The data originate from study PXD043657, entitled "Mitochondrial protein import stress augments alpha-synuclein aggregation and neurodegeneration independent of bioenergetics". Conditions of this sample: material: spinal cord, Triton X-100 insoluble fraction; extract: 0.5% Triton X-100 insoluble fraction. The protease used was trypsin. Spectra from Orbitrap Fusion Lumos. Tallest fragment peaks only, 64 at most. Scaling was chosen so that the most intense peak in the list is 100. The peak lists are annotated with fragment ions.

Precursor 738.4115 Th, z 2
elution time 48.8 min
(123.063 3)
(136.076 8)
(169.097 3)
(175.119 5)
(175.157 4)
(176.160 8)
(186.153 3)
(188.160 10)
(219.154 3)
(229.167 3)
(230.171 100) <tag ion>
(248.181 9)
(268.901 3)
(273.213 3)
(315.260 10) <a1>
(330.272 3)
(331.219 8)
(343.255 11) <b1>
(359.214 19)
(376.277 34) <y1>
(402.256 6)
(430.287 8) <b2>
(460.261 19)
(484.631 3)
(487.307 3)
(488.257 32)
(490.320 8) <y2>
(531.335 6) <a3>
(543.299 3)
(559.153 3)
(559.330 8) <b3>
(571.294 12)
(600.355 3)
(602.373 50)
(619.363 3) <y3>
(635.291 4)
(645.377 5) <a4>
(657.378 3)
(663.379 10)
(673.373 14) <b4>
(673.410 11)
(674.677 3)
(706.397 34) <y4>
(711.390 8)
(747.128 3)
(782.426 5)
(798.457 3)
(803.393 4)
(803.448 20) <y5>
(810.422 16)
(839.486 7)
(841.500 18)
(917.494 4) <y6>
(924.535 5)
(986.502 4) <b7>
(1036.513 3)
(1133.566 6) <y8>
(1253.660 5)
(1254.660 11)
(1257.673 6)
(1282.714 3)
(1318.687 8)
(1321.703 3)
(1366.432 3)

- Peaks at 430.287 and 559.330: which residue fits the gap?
  Here the gap is 129.043, a match for glutamate (E) with its residue mass of 129.043.

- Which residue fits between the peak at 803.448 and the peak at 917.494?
  Peak-to-peak difference 114.046; matches asparagine (N), residue mass 114.043.

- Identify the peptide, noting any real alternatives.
  1. (tmt)-LSENPSENK(tmt), 99%
Likely also present: (tmt)-EEM(ox)PAAPEK(tmt), 2+, precursor 738.40. Ions: b2 488.26, y3 602.37, b3 635.29, y4 673.41, y6 841.50